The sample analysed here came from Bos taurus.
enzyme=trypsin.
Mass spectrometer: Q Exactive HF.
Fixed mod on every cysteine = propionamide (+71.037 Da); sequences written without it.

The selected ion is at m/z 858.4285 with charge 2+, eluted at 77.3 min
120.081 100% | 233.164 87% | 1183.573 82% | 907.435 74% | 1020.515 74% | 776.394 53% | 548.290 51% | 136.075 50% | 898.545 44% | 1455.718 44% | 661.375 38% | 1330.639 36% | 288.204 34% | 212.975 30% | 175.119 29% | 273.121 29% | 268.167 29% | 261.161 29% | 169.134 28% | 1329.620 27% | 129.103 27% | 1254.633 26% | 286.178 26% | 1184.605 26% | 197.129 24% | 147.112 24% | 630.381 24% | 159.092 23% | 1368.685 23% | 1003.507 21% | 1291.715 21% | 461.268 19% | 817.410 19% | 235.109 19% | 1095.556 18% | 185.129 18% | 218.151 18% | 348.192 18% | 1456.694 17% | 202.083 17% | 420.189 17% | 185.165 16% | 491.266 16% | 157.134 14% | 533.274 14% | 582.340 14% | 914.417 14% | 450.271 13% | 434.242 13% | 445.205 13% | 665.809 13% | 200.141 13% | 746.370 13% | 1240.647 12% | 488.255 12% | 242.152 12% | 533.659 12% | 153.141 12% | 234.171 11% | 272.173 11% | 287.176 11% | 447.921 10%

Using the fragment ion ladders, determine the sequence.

Neutral mass 1714.842 Da (precursor m/z 858.4285, 2+).

y ladder, starting at 19.018 for water plus a proton, read from the C-terminus:
y1 147.112: +128.094 = K
y3 434.242: +287.130 = maybe C(+71.04) + L/I, or M + R, or T + W; order not shown
y4 491.266: +57.024 = G
y5 548.290: +57.024 = G
y6 661.375: +113.085 = L/I
y7 776.394: +115.019 = D
y8 907.435: +131.041 = M
y9 1020.515: +113.080 = L/I
y10 1183.573: +163.058 = Y
Last y ion to whole peptide (MH+): 532.28 = an open gap

Stepping through the b ions from the N-terminus, beginning from a proton (1.007):
b2 261.161: +260.154 = maybe F + L/I; order not shown
b3 348.192: +87.031 = S
b5 533.274: +185.082 = maybe A + N, or G + Q; order not shown

Partial sequence: [260.154 Da]S[185.082 Da]YLMDLGG[287.130 Da]K. Any L could be I.

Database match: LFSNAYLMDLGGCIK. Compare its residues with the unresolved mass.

The gap of 260.154 is LF, calculated 260.152.
The gap of 185.082 is NA, calculated 185.080.
The gap of 287.130 is C[Propionamide]I, calculated 287.130.
Peptide mass: 1714.842 Da (calculated).

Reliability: almost certain, 99%
Marked peaks:
120.081 F immonium
129.103 y1-H2O
136.075 Y immonium
147.112 y1
202.083 int SN
233.164 a2
235.109 int FS
261.161 b2
273.121 int SNA
348.192 b3
420.189 int FSNA
434.242 y3
445.205 b4-NH3
491.266 y4
533.274 b5
548.290 y5
661.375 y6
776.394 y7
907.435 y8
1003.507 y9-NH3
1020.515 y9
1183.573 y10
1254.633 y11
1368.685 y12
1455.718 y13